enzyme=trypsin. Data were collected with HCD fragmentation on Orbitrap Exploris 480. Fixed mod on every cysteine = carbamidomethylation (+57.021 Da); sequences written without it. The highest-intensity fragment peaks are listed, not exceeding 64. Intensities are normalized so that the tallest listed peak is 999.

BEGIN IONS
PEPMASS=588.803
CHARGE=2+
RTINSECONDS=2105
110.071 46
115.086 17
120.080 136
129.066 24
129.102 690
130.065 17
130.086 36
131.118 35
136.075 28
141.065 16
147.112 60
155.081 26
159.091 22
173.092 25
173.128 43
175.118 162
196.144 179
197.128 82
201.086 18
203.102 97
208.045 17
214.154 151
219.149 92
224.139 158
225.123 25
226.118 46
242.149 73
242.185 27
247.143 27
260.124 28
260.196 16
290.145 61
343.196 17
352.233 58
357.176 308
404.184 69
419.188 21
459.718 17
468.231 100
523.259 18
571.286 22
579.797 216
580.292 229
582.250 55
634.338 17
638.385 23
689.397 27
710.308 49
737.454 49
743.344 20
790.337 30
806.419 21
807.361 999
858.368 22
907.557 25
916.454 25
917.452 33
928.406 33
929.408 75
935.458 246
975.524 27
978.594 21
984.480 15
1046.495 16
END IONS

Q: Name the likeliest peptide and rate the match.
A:
1. QLKPQYEDR	99%

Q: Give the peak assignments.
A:
y6 807.36
y7 935.46
prec-NH3 2+ 580.29
prec-H2O 2+ 579.80
y1 175.12
b2-H2O 224.14
a2 214.15
y7 2+ 468.23
b2 242.15
y6 2+ 404.18
y2 290.15
b3-H2O 352.23
y4 582.25
y5 710.31
int(PQ) 226.12
y7-H2O 917.45
y6-NH3 790.34
Imm-Y 136.08
int(LK) 242.19
b2-NH3 225.12
y3 419.19
y7-NH3 2+ 459.72
b8-H2O 984.48

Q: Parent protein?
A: Oleosin (HID58_049237, A0ABQ8B4E3, Brassica napus), residues 18 to 26; number of other genes with the same peptide: 1.

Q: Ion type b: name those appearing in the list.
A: b2.

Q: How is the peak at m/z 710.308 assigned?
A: The peak at m/z 710.308 belongs to y5, i.e. the last 5 residues (QYEDR), charge 1+.